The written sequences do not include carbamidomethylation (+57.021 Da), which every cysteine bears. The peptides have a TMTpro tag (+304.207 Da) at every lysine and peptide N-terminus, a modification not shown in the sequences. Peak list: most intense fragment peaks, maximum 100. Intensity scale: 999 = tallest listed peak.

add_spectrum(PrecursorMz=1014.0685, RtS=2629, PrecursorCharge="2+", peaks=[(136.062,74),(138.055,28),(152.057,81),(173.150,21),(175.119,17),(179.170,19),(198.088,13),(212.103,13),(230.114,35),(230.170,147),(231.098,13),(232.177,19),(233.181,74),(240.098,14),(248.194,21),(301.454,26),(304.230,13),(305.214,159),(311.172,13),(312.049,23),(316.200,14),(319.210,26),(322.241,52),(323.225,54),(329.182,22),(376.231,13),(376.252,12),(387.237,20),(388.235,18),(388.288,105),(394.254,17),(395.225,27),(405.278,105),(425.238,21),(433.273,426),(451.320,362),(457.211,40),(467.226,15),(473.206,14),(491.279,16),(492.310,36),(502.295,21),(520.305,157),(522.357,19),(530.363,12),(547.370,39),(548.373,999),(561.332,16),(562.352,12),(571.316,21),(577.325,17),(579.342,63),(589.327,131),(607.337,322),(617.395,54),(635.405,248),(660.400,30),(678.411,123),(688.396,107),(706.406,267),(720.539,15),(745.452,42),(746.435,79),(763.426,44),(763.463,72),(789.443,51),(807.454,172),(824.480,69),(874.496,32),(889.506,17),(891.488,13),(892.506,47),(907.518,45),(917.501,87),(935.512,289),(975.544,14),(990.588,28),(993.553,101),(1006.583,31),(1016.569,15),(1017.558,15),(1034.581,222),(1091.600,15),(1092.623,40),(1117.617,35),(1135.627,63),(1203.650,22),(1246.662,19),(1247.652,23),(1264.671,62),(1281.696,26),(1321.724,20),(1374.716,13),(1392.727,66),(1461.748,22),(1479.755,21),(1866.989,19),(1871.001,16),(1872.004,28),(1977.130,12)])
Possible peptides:
1. QSSVTQVTEQSPK | 0.99
PTMs: only the fixed ones; Monoisotopic mass: 2026.1192 Da; Precursor mass error: +1.6 ppm; Matched intensity: 78%; Bonds covered: 12 of 12; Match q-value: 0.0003; Order not shown by the fragments: none
Fragment ions: {"y2+": 548.373, "b1+": 433.273, "y1+": 451.320, "b3+": 607.337, "b6+": 935.512, "b4+": 706.406, "y3+": 635.405, "b7+": 1034.581, "b5+": 807.454, "cleaved tag": 305.214, "b2+": 520.305, "b3-H2O+": 589.327, "a4+": 678.411, "b4-H2O+": 688.396, "a1+": 405.278, "y6+": 993.553, "b6-H2O+": 917.501, "y4-NH3+": 746.435, "y4+": 763.463, "b10+": 1392.727, "a3+": 579.342, "b8+": 1135.627, "b9+": 1264.671, "y3-H2O+": 617.395, "b5-H2O+": 789.443, "y5+": 892.506, "a6+": 907.518, "y4-H2O+": 745.452, "y7+": 1092.623, "a2+": 492.310, "TQ internal": 230.114, "b8-H2O+": 1117.617, "y5-H2O+": 874.496, "a7+": 1006.583, "b9-NH3+": 1247.652, "y8-NH3+": 1203.650, "VTQ internal": 329.182, "b11-H2O+": 1461.748, "b2-H2O+": 502.295, "b11+": 1479.755, "y9+": 1321.724, "b9-H2O+": 1246.662, "b7-NH3+": 1017.558, "b7-H2O+": 1016.569, "y6-H2O+": 975.544, "VTQ-H2O internal": 311.172, "b10-H2O+": 1374.716, "TE internal": 231.098, "TQ-H2O internal": 212.103, "y2-H2O+": 530.363}

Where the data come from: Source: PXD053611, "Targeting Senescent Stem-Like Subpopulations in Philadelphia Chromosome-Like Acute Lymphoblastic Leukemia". Organism(s): Mus musculus. Recorded for this sample: run type: fraction series; material: leukemia cells from xenograft; health: CRLF2-rearranged Ph-like B-cell acute lymphoblastic leukemia; treatment: ruxolitinib in vivo; extract: TiO2 phosphopeptide enrichment; mixed channels: ruxolitinib 0, 3, 7, 28, 56 days in two xenograft models; fraction: 20. The digestion used trypsin. Measured on Q Exactive HF (HCD).